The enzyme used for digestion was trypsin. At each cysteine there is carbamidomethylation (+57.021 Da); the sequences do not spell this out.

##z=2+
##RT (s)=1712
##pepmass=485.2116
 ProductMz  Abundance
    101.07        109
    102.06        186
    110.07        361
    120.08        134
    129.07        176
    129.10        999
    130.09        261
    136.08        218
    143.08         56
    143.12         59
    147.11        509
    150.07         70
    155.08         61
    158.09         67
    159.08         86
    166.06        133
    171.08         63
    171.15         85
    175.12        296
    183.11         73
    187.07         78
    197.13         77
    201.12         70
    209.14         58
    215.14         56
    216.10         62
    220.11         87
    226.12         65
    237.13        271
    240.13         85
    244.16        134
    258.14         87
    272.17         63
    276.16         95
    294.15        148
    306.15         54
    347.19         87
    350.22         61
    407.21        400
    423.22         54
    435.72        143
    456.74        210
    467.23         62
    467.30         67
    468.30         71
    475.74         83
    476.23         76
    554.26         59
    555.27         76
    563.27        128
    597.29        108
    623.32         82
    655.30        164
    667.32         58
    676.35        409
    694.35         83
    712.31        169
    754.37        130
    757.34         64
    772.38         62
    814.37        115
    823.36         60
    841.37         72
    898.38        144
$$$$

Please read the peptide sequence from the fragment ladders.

The 2+ precursor ion, m/z 485.2116, has neutral mass 968.409 Da.

y series from the C-terminal end, starting value H2O + H+ (19.018):
y1 147.11: +128.09 = K
y2 276.16: +129.05 = E
y3 423.22: +147.06 = F
y5 597.29: +174.07 = possibly S + S
y6 712.31: +115.02 = D
y7 841.37: +129.06 = E
y8 898.38: +57.01 = G
Beyond the last y ion, up to the whole peptide (MH+): 71.04 = A

Putting the steps together: AGED[174.07]FEK. This is not a full sequence.

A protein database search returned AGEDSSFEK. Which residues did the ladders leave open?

174.07 = SS (calculated 174.064)
The whole peptide comes to 968.409 Da, against 968.409 measured.

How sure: 0.99
Fragment matches: 101.07: a2 | 102.06: imm(E) | 120.08: imm(F) | 129.07: b2 | 129.10: y1-18 | 130.09: y1-17 | 147.11: y1 | 258.14: y2-18 | 276.16: y2 | 423.22: y3 | 597.29: y5 | 712.31: y6 | 823.36: y7-18 | 841.37: y7 | 898.38: y8